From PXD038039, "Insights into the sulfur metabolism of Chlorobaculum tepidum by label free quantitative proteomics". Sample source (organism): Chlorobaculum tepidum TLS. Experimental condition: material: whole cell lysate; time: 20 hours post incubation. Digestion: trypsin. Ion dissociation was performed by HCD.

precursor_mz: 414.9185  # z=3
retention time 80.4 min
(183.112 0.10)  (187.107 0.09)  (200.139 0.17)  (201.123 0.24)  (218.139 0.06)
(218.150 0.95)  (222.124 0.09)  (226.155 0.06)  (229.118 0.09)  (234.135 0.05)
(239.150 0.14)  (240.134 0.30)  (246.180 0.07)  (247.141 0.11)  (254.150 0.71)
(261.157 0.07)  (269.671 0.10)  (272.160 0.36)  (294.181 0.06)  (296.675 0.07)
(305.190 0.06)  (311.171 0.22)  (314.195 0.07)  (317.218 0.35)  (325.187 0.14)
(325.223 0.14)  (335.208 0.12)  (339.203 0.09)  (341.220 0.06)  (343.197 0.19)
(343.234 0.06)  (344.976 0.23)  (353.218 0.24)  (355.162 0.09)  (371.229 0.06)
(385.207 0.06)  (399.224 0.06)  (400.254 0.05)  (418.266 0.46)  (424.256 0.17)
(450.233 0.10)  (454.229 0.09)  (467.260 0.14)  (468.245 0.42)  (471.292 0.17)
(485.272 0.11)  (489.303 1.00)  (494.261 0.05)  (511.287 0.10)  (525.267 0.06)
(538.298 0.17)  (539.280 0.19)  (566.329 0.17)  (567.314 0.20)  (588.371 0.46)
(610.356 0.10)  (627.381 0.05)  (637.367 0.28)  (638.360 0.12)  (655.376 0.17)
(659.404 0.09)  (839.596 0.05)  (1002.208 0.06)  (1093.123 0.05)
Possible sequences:
1. QKIDVAVATVAK (0.99)
Chemical formula: C55H99N15O17
Mass error: -0.5 ppm
Bond coverage: 7 of 11
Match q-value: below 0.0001
Observed mass: 1241.734 Da
Residues whose order the peaks leave open: Q1-D4, A11-K12
Peak assignments: y2-H2O 200.14, y2-NH3 201.12, y2 218.15, internal ID 229.12, b4-H2O 2+ 234.14, b2-H2O 239.15, b2-NH3 240.13, internal VAT-H2O 254.15, internal VAT 272.16, y3 317.22, internal VAVA 341.22, internal AVAT 343.20, b3-NH3 353.22, y8-NH3 2+ 371.23, internal DVAV 385.21, internal IDVA 399.22, y4-H2O 400.25, y4 418.27, b4-H2O 467.26, b4-NH3 468.25, y5-H2O 471.29, b4 485.27, y5 489.30, b5-H2O 566.33, b5-NH3 567.31, y6 588.37, a6 627.38, b6-H2O 637.37, b6 655.38, y7 659.40